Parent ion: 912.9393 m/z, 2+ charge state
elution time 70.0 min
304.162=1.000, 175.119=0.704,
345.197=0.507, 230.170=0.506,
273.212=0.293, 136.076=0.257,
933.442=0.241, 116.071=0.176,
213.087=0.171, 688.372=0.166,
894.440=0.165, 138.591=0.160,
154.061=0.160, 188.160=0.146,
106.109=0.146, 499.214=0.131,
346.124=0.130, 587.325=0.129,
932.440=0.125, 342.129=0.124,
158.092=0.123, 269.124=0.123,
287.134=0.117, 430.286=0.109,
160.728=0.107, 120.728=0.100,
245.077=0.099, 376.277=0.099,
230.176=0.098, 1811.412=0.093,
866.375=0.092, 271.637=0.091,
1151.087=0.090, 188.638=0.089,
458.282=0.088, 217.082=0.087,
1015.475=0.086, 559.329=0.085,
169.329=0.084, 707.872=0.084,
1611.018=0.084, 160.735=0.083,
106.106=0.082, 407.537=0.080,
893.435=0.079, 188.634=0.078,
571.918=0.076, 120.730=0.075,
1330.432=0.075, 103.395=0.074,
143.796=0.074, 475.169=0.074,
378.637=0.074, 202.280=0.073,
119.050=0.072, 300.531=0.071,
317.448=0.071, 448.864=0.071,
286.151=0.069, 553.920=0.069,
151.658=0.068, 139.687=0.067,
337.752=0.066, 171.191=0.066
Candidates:
  [TMT6plex]-DLETEDTLYPDER (near certain, 99%)
Protein: Fl(2)d-associated complex component (Flacc, Q9VWN4)
Residues the ladder does not order: E5-D6, T7-D11
Peak annotations:
- y(2), 304.16
- y(1), 175.12
- b(1), 345.20
- cleaved tag, 230.17
- Y immonium, 136.08
- PD internal, 213.09
- b(4), 688.37
- y(4)-NH3, 499.21
- TED internal, 346.12
- b(3), 587.33
- b(6), 932.44
- PDE internal, 342.13
- y(1)-NH3, 158.09
- y(2)-NH3, 287.13
- a(2), 430.29
- ED internal, 245.08
- b(2), 458.28
- DT internal, 217.08
- b(7)-H2O, 1015.48
- a(3), 559.33
- y(7), 893.44
- ETED internal, 475.17
- y(2)-H2O, 286.15

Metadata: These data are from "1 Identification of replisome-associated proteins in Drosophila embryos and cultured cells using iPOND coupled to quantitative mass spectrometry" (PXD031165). Species of origin: Drosophila melanogaster. Conditions of this sample: material: whole embryos; time: 3-5 h after egg laying (post-MZT); extract: iPOND streptavidin pull-down of EdU-labelled nascent chromatin; multiplexed conditions: EdU pulse and thymidine chase replicates. Cleavage enzyme: trypsin. Tandem mass spectra were obtained by HCD.